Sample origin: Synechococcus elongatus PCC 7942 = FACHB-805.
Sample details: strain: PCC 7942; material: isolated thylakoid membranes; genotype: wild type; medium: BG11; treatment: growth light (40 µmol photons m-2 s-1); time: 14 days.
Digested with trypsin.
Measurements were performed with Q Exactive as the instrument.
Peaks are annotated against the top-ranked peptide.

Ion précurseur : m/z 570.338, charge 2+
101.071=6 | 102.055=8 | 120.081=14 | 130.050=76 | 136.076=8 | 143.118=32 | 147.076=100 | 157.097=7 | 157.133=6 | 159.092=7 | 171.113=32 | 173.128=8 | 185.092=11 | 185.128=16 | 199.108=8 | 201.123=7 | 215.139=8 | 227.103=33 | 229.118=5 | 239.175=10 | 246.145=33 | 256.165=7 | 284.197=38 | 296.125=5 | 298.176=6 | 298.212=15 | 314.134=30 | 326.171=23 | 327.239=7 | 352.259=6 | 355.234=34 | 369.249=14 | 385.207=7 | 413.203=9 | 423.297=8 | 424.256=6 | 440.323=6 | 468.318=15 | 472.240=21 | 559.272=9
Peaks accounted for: [(101.071, "immonium Q"), (102.055, "immonium E"), (130.050, "y1-NH3"), (143.118, "a2"), (147.076, "y1"), (157.097, "int SP-CO"), (157.133, "int LA-CO"), (171.113, "b2"), (173.128, "int LS-CO"), (185.092, "int SP"), (185.128, "int LA"), (199.108, "int PE-CO"), (201.123, "int LS"), (227.103, "int PE"), (229.118, "y2-NH3"), (246.145, "y2"), (284.197, "b3"), (296.125, "int SPE-H2O"), (298.176, "int LSP"), (298.212, "int LAL"), (314.134, "int SPE"), (326.171, "int PEV"), (327.239, "a4"), (355.234, "b4"), (413.203, "int SPEV"), (440.323, "a5"), (468.318, "b5"), (472.240, "y4"), (559.272, "y5")]
Interpretation: AVLALLSPEVQ
Probability correct: 99%
PTMs: none | Chemical formula: C52H90N12O16 | Calculated mass: 1138.6598 Da | Matched intensity: 87% | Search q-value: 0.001 | From protein: DUF1400 domain-containing protein (Synpcc7942_0391, Q31R96)